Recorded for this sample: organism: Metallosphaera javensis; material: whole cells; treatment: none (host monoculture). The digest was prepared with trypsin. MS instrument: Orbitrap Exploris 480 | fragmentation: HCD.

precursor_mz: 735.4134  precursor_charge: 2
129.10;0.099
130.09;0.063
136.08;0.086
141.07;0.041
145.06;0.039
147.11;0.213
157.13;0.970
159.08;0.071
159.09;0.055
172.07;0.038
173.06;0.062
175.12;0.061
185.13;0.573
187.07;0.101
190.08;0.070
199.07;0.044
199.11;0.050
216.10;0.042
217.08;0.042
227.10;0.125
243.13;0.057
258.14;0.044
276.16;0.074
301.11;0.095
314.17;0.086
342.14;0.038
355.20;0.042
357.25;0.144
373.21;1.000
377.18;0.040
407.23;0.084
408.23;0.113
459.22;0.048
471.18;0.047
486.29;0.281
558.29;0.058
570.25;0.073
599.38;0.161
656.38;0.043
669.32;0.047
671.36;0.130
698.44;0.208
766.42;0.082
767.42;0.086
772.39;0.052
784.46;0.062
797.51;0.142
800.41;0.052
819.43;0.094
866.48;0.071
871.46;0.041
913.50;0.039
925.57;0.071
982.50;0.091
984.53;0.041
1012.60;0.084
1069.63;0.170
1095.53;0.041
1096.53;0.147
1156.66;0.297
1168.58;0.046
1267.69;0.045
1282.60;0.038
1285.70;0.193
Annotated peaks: 147.11 -> y1 +K | 276.16 -> y2 +E | 373.21 -> y3 +P | 486.29 -> y4 +L | 599.38 -> y5 +L | 698.44 -> y6 +V | 797.51 -> y7 +V | 925.57 -> y8 +Q | 1012.60 -> y9 +S | 1069.63 -> y10 +G | 1156.66 -> y11 +S | 1285.70 -> y12 +E | 185.13 -> b2 +AL | 314.17 -> b3 +E | 772.39 -> b8 | 871.46 -> b9 +V | 129.10 -> y1-H2O | 130.09 -> y1-NH3 | 258.14 -> y2-H2O | 355.20 -> y3-H2O | 1267.69 -> y12-H2O | 157.13 -> a2 | 145.06 -> internal-SG | 199.07 -> internal-ES-H2O | 199.11 -> internal-PE-CO | 216.10 -> internal-SQ | 217.08 -> internal-ES | 227.10 -> internal-PE | 243.13 -> internal-LE
Call: ALESGSQVVLLPEK 99%
Modified residues: none; Formula: C65H112N16O22; Calculated mass: 1468.8137 Da; Error: -1.0 ppm; Matched intensity: 69%; Cleavages seen: 12 of 13; Observed mass: 1468.812 Da